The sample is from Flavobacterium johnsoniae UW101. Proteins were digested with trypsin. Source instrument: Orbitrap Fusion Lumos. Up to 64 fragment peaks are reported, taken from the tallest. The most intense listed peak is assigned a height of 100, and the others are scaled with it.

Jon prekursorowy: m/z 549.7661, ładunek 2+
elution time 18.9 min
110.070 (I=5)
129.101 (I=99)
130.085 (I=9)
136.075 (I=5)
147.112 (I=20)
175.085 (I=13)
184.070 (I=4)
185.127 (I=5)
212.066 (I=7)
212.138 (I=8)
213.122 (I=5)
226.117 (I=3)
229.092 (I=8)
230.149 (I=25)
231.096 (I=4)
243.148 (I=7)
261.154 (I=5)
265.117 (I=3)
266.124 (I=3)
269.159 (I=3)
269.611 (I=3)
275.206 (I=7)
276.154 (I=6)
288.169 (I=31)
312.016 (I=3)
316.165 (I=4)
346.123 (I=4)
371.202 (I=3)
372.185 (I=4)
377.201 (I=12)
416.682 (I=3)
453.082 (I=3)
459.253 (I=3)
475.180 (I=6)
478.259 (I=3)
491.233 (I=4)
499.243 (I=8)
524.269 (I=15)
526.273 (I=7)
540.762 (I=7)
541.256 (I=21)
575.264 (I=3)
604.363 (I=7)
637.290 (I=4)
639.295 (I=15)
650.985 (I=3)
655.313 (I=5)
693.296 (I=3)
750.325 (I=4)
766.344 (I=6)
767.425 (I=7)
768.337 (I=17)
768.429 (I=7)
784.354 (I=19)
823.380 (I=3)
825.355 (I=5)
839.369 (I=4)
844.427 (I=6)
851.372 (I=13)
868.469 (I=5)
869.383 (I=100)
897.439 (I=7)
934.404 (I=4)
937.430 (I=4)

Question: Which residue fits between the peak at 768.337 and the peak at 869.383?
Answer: Taking the difference yields 101.046, in agreement with threonine (T), residue mass 101.048.

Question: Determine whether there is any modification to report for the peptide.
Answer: No modifications to list.

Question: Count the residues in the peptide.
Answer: A total of 9 residues.

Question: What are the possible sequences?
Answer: TKTEDFTEK (prob. 0.99)

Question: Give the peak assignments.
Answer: 129.101 y1-18, 130.085 y1-17, 147.112 y1, 212.138 b2-18, 213.122 b2-17, 230.149 b2, 231.096 internal-TE, 276.154 y2, 346.123 internal-TED, 377.201 y3, 499.243 y8^2, 524.269 y4, 540.762 prec-18^2, 541.256 prec-17^2, 575.264 b5, 639.295 y5, 750.325 y6-18, 768.337 y6, 823.380 b7, 851.372 y7-18, 869.383 y7, 934.404 b8-18

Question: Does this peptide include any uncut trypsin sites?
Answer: 1 altogether: after K2.

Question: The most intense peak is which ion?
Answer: At m/z 869.383 the ion is y7, which denotes the last 7 residues (TEDFTEK), charge 1+.

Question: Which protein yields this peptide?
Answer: Serine O-acetyltransferase (Fjoh_2505, A5FGY4), residues 25 to 33.

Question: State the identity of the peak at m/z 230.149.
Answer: It is b2 at m/z 230.149: the first 2 residues (TK), charge 1+.